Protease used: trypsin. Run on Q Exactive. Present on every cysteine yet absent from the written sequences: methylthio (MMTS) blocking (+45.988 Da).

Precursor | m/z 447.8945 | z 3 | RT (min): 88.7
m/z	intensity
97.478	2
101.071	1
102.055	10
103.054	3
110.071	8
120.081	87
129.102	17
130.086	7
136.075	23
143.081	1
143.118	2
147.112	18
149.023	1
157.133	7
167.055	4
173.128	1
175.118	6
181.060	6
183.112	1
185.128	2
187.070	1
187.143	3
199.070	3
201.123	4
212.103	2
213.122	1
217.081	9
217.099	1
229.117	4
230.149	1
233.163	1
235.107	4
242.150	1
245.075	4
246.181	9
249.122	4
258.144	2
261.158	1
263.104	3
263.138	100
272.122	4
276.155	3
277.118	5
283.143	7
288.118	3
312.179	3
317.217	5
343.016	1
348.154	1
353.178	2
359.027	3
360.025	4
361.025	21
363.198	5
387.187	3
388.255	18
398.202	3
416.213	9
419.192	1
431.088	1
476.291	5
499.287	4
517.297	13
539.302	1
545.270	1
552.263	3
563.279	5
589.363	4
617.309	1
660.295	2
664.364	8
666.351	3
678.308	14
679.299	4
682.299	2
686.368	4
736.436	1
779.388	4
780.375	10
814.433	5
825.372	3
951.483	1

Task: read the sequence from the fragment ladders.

The precursor has m/z 447.8945 and charge 3+, which gives a neutral mass of 1340.662 Da.

y ions in order from the C-terminus, measured from water plus a proton (19.018):
y1 147.112: +128.094 = K
y2 246.181: +99.069 = V
y3 317.217: +71.036 = A
y4 388.255: +71.038 = A
y5 517.297: +129.042 = E
y6 664.364: +147.067 = F
y7 779.388: +115.024 = D
Spacing between the final y ion and MH+: 562.28 = a stretch of undetermined residues

b series, N-terminal end first, starting from the mass of a proton (1.007):
b2 230.149: +229.142 = a gap that may be K + T (this step gives no order)
b(n) 416.213: +186.064 = a gap that may be W, or A + D, or E + G (this step gives no order)
b(n) 563.279: +147.066 = F
b(n) 678.308: +115.029 = D
b(n) 825.372: +147.064 = F

Putting the steps together: <229.142><186.064>FDFEAAVK. This is not a full sequence.

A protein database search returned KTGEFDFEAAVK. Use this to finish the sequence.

- KT: calculated 229.143, observed 229.142
- GE: calculated 186.064, observed 186.064
The peptide's calculated mass is 1340.661 Da.

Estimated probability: 0.99
Peak annotations: 147.112 y1; 246.181 y2; 317.217 y3; 388.255 y4; 517.297 y5; 664.364 y6; 779.388 y7; 230.149 b2; 416.213 b4; 563.279 b5; 678.308 b6; 825.372 b7; 129.102 y1-H2O; 130.086 y1-NH3; 499.287 y5-H2O; 213.122 b2-NH3; 398.202 b4-H2O; 545.270 b5-H2O; 660.295 b6-H2O; 242.150 internal AAV; 272.122 internal EAA; 288.118 internal TGE; 348.154 internal FEA; 419.192 internal FEAA; 102.055 imm(E); 120.081 imm(F)